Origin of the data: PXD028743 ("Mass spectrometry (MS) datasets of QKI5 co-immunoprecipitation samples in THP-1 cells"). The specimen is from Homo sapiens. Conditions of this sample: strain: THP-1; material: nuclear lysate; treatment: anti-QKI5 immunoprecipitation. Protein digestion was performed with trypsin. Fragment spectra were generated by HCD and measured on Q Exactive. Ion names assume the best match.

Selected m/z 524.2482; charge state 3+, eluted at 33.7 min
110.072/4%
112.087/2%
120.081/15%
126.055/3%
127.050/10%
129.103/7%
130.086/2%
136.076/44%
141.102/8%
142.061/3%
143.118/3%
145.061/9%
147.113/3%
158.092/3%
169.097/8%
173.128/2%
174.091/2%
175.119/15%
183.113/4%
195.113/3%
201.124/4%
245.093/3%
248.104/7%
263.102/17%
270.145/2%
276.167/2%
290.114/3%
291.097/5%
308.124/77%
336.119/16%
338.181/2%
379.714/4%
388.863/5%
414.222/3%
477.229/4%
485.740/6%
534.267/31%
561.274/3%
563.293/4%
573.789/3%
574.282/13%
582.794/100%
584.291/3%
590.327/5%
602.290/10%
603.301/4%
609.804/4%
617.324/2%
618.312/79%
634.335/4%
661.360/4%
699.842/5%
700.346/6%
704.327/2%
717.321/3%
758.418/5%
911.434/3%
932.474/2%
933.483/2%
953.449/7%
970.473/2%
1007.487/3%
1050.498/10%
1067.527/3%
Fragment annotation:
582.794 y9(2+)
618.312 y10(2+)
308.124 a2
136.076 imm. Y
534.267 y8(2+)
336.119 b2
175.119 y1
574.282 y9-NH3(2+)
1050.498 y8-NH3
602.290 y4
145.061 a1
141.102 internal AP-CO
169.097 internal AP
953.449 y7-NH3
485.740 y7(2+)
700.346 y11(2+) isotope
388.863 y9(3+)
699.842 y11(2+)
477.229 y7-NH3(2+)
563.293 internal PPPRD
609.804 y10-NH3(2+)
573.789 y9-H2O(2+)
717.321 y5
195.113 internal PP
1067.527 y8
158.092 y1-NH3
112.087 imm. R-NH3
338.181 y2
970.473 y7
Interpretation: [Carbamidomethyl]-DYAPPPRDYTYR - 0.75 / D[Carbamidomethyl]YAPPPRDYTYR - 0.15
Measured neutral mass: 1569.723 Da